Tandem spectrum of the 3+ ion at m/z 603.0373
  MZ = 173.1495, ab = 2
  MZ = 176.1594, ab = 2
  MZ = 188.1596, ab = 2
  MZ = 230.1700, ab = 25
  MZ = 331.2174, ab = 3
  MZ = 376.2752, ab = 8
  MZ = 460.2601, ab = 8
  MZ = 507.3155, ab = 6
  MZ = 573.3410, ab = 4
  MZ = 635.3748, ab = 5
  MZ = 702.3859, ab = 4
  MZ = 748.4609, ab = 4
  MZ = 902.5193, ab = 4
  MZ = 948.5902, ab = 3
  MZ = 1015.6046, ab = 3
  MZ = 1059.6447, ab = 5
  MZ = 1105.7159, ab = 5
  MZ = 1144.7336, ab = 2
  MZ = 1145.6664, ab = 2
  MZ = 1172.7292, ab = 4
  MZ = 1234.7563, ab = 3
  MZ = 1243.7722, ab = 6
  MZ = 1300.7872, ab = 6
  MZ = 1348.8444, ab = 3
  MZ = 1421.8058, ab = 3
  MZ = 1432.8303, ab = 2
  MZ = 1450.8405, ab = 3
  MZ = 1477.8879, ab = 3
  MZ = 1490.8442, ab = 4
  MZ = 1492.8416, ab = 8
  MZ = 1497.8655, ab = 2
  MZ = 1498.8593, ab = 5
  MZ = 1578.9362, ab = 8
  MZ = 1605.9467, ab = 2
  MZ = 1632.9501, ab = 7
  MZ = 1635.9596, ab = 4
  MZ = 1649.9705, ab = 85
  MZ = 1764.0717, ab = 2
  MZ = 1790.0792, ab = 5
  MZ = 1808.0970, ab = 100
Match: (+229.16)-TEIEK(+229.16)LQMK(+229.16) - confident
Modified residues: a TMT 6/10/11-plex tag on the N-terminus, a TMT 6/10/11-plex tag on K5 and a TMT 6/10/11-plex tag on K9
Formula: C72[13C]12H146N15[15N]3O22S
Theoretical neutral mass: 1806.0893 Da
Mass error: +0.4 ppm
Matched intensity: 25%
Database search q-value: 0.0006
From protein: Proteasome subunit alpha type-3 (PSMA3, P25788)
Location: 175-183
Stretches of unproven order: none
Assignments: 230.17 -> tag ion, 331.22 -> b1, 376.28 -> y1, 460.26 -> b2, 507.32 -> y2, 573.34 -> b3, 635.37 -> y3, 702.39 -> b4, 748.46 -> y4, 1059.64 -> b5, 1105.72 -> y5, 1144.73 -> a6, 1172.73 -> b6, 1234.76 -> y6, 1300.79 -> b7

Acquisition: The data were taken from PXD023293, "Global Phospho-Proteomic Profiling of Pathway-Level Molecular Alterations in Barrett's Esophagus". The sample originates from Homo sapiens. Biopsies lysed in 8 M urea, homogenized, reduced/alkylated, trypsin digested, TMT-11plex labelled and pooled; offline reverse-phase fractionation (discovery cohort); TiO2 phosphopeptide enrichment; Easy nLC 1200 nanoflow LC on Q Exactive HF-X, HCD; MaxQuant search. Sample details: material: esophageal biopsy; multiplexed: Barrett's esophagus, paired adjacent normal and non-Barrett's control biopsies. Digestion was done with trypsin. Spectra were acquired on Q Exactive HF-X. Multiply charged fragments may be listed at their singly charged m/z, since the data were charge-deconvoluted.